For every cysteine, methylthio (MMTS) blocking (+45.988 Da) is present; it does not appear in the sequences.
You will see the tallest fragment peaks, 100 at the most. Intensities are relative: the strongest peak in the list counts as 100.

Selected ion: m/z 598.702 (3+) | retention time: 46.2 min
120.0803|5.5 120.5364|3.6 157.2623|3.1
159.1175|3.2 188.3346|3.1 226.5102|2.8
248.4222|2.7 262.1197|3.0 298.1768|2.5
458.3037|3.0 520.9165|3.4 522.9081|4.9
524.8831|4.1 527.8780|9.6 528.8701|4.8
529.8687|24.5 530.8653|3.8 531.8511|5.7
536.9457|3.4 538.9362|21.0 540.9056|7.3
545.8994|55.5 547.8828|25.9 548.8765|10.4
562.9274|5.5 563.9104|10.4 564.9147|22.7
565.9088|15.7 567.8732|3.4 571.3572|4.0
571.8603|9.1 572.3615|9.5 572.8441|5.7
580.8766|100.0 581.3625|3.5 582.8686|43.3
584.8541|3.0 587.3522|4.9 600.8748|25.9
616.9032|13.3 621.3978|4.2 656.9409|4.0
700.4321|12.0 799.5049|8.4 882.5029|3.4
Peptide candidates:
1. PLSPLLFNIVLEVLAR, probability 90%
Modified residues: none
Monoisotopic mass: 1793.0815 Da
Source protein: LINE-1 retrotransposable element ORF2 protein (O00370)
Location: 662-677
Specificity: one end was not made by the enzyme
Peak labels: 120.0803 [immonium F] | 298.1768 [b3] | 587.3522 [y5] | 621.3978 [b6] | 700.4321 [y6] | 799.5049 [y7] | 882.5029 [b8]

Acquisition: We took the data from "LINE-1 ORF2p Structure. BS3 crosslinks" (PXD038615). The material is from Homo sapiens. Experimental condition: material: purified full-length ORF2p protein; treatment: BS3 cross-linker. Proteins were subjected to digestion with trypsin. The fragmentation method was HCD, and the measurements were made on Orbitrap Exploris 480.